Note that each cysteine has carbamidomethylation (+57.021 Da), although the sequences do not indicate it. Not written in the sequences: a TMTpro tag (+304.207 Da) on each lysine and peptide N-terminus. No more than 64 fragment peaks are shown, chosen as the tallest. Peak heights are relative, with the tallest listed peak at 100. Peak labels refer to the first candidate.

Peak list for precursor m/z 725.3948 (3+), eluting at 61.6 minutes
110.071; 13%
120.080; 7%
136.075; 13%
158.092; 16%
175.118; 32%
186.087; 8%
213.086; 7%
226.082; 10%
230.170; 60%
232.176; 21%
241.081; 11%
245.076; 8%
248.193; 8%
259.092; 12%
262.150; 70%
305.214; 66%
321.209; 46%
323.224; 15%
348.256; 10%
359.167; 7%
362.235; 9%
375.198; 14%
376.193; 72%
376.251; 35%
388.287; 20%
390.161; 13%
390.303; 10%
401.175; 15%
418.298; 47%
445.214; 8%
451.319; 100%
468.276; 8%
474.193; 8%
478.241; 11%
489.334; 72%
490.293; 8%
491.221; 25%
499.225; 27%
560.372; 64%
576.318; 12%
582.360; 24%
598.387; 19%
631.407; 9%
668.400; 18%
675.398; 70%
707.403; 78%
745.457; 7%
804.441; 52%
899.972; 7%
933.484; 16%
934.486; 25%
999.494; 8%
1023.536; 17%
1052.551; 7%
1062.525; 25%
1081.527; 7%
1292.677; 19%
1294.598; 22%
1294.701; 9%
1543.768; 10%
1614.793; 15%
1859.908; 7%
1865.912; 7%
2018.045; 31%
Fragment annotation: immonium Y (136.075) | y1-17 (158.092) | y1 (175.118) | AGG internal (186.087) | y2 (262.150) | cleaved tag (305.214) | a1 (348.256) | y3-17 (359.167) | y3 (376.193) | b1 (376.251) | y4-17 (474.193) | b2 (489.334) | y4 (491.221) | b3 (560.372) | y7^2 (576.318) | b4 (631.407) | b6 (745.457) | y14^2 (899.972) | b8 (1023.536) | y6 (1052.551) | y11 (1543.768) | y12 (1614.793)
Possible sequences:
#1 ALAAGGYDVEKN(+0.98)NSR, probability 95%
Molecular formula: C81[13C]14H154N22[15N]4O31 | Calculated mass: 2173.1624 Da | Error: +0.1 ppm | Share of listed intensity explained: 38% | Bond coverage: 11 of 14 | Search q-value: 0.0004 | Residues the ladder does not order: Y7-D8, E10-K11

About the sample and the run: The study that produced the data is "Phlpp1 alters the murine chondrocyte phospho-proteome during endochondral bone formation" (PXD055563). The sample was sourced from Mus musculus. Digestion enzyme: trypsin. Instrument: Orbitrap Fusion Lumos.